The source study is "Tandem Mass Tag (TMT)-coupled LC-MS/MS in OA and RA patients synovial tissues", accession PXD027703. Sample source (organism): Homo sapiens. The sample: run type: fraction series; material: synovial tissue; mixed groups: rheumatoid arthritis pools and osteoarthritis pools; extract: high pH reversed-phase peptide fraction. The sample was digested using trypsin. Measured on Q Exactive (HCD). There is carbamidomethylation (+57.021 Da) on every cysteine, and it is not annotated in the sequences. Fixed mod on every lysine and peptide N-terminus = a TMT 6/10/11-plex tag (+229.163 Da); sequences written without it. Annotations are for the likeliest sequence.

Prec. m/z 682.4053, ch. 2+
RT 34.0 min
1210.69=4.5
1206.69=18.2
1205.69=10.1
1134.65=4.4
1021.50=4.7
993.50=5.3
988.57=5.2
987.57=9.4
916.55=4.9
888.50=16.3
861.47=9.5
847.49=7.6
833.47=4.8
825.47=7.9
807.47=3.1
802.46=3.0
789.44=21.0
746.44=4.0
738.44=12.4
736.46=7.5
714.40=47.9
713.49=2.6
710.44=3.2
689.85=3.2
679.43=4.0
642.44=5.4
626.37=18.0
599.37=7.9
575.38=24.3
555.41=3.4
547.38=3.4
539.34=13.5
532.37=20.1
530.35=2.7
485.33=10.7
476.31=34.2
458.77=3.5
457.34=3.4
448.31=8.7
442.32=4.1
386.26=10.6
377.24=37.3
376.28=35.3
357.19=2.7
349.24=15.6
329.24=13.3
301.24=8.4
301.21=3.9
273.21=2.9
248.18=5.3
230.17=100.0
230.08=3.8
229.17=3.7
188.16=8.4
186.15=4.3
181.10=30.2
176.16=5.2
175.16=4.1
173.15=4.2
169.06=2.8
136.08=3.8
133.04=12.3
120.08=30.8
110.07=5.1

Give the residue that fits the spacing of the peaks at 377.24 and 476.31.
Spacing 99.07 -> valine (V), residue mass 99.07.

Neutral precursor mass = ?
Mass (neutral) 1362.796 Da, computed as (m/z − 1.00728) × 2.

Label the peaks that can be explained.
* 376.28 = y1+
* 539.34 = y2+
* 626.37 = y3+
* 789.44 = y4+
* 888.50 = y5+
* 987.57 = y6+
* 377.24 = b1+
* 476.31 = b2+
* 575.38 = b3+
* 738.44 = b4+
* 825.47 = b5+
* 807.47 = b5-H2O+
* 349.24 = a1+
* 448.31 = a2+
* 547.38 = a3+
* 710.44 = a4+
* 120.08 = F immonium
* 136.08 = Y immonium
* 230.17 = tag ion

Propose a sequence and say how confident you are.
FVVYSYK
Certainty: firm, 99%